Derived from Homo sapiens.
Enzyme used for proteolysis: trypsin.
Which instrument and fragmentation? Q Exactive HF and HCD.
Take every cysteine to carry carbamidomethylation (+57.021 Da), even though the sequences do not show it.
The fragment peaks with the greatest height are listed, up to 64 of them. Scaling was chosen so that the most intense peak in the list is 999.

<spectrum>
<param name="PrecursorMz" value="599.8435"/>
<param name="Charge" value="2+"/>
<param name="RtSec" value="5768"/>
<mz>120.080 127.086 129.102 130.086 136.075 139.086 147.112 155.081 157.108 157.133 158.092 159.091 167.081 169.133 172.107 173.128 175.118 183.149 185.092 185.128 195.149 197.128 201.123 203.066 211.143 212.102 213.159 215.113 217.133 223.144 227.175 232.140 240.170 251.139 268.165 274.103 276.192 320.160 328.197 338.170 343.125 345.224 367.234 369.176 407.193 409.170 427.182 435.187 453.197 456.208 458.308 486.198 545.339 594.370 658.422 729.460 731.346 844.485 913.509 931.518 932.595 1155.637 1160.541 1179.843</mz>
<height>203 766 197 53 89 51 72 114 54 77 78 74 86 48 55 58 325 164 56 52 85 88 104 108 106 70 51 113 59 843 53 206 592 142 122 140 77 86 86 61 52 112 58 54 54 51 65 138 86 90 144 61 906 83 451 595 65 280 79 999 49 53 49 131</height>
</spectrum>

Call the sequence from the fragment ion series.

Precursor m/z 599.8435, charge 2+, neutral mass 1197.672 Da.

The y-ion series, read from the C-terminus, with a start of 19.018 (water plus a proton):
y1 175.118: +156.100 = R
y2 232.140: +57.022 = G
y3 345.224: +113.084 = L/I
y4 458.308: +113.084 = L/I
y5 545.339: +87.031 = S
y6 658.422: +113.083 = L/I
y7 729.460: +71.038 = A
y8 844.485: +115.025 = D
y9 931.518: +87.033 = S
Taking the last y ion from MH+ leaves 267.16 = a stretch that the mass alone does not identify

b series | from N-terminus | start H+ (1.007):
b(n) 155.081: +154.074 = possibly G + P (order not shown)
b(n) 268.165: +113.084 = L/I

That gives (154.074 Da)LSDALSLLGR; these steps do not settle the rest. Mass does not tell L from I, so L stands for either.

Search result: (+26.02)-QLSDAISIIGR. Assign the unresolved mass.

154.074 = (+26.02)-Q (calculated 154.074)
Calculated mass 1197.672 Da; observed 1197.672 Da.

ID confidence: 0.85
Fragment assignments:
a1 127.086
b1 155.081
y1-H2O 157.108
int AI-CO 157.133
y1-NH3 158.092
int LS-CO 173.128
y1 175.118
int AI 185.128
int LS 201.123
int SD 203.066
y2-NH3 215.113
int II 227.175
y2 232.140
a2 240.170
b2-NH3 251.139
b2 268.165
int SDA 274.103
y3-NH3 328.197
b3-NH3 338.170
y3 345.224
b4-NH3 453.197
y4 458.308
y5 545.339
y6 658.422
y7 729.460
y8 844.485
y9-H2O 913.509
y9 931.518